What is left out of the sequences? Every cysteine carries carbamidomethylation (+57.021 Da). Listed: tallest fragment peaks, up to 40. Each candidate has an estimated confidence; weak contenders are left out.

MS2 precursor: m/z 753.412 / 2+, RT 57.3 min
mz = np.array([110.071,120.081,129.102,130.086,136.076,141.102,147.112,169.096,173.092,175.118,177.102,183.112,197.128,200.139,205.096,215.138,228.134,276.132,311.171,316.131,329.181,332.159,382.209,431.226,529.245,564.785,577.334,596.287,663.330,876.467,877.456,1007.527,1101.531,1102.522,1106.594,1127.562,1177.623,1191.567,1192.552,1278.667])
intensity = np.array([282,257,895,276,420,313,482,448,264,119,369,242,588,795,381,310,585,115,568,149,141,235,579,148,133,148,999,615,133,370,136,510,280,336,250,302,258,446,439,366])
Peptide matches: {"NLTAVMNGKPAYVK": "90%"}
PTMs: none; Molecular formula: C67H112N18O19S; Share of listed intensity explained: 64%
Interpreted peaks:
y1-H2O+	129.10
y1-NH3+	130.09
immonium Y	136.08
PA-CO internal	141.10
y1+	147.11
PA internal	169.10
TA internal	173.09
LT-H2O internal	197.13
a2+	200.14
LT internal	215.14
b2+	228.13
b3-H2O+	311.17
b3+	329.18
PAY internal	332.16
b4-H2O+	382.21
PAYV internal	431.23
y5+	577.33
y9+	1007.53
y10+	1106.59
y11+	1177.62
y12+	1278.67

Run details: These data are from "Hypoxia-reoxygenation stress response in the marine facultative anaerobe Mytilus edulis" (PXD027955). The sample under study is from Mytilus edulis. Sample conditions: material: digestive gland mitochondria; extract: phosphoprotein enrichment; treatment: hypoxia-reoxygenation (10 min anoxia, 15 min reoxygenation). Digestion: trypsin. Instrument used: Q Exactive.